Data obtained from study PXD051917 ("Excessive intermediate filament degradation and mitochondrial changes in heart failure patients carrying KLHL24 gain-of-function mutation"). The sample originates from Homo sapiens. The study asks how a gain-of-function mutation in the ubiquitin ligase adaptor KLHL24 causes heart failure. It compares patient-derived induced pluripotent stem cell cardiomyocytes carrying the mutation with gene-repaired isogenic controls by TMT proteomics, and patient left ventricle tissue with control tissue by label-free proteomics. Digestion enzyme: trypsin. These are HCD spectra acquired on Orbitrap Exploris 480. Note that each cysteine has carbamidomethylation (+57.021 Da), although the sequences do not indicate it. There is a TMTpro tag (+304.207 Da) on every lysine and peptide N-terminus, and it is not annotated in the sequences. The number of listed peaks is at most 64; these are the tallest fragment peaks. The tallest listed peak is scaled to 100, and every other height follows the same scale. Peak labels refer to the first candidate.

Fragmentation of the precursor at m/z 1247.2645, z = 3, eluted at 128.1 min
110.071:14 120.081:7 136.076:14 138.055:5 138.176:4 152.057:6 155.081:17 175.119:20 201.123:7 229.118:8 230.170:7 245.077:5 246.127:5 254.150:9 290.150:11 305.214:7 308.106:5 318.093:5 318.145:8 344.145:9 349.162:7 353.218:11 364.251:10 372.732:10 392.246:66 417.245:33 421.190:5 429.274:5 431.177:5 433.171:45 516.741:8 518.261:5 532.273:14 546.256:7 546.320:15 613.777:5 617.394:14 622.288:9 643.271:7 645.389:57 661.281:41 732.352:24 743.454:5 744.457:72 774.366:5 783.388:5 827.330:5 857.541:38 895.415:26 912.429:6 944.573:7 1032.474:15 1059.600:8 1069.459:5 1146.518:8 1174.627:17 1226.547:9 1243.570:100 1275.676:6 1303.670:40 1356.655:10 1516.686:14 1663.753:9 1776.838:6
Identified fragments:
110.071 → H immonium
120.081 → F immonium
136.076 → Y immonium
155.081 → int. PG
175.119 → y1
201.123 → int. IS
229.118 → int. DL
245.077 → int. DE
254.150 → int. PGV
305.214 → intact tag
308.106 → int. FC
318.093 → int. SDD
318.145 → int. PGY
344.145 → int. DLD
349.162 → int. PNH
353.218 → int. PGVV
364.251 → a1
392.246 → b1
417.245 → y3
421.190 → int. LFC
431.177 → int. ISDD
433.171 → int. PGYD
516.741 → y8^2+
532.273 → y4
546.256 → int. PGYDL
546.320 → b3
613.777 → y10-NH3^2+
617.394 → a4
622.288 → y10^2+
645.389 → b4
661.281 → int. PGYDLD
732.352 → y6
744.457 → b5
857.541 → b6
895.415 → y7
944.573 → b7
1032.474 → y8
1059.600 → b8
1146.518 → y9
1174.627 → b9
1226.547 → y10-NH3
1243.570 → y10
1275.676 → a10
1303.670 → b10
1356.655 → y11
1516.686 → y12
1663.753 → y13
1776.838 → y14
ID: SPGVVISDDEPGYDLDLFCIPNHYAEDLER
Match probability: 99%
Chemical formula: C159[13C]7H248N38[15N]2O56S | Calculated mass: 3738.7684 Da | Source protein: Hypoxanthine-guanine phosphoribosyltransferase (HPRT1, P00492) | Protein positions: 5-34 | Neutral mass: 3738.772 Da | Residues the ladder does not order: P2-G3, P11-D16, A25-E26, L28-E29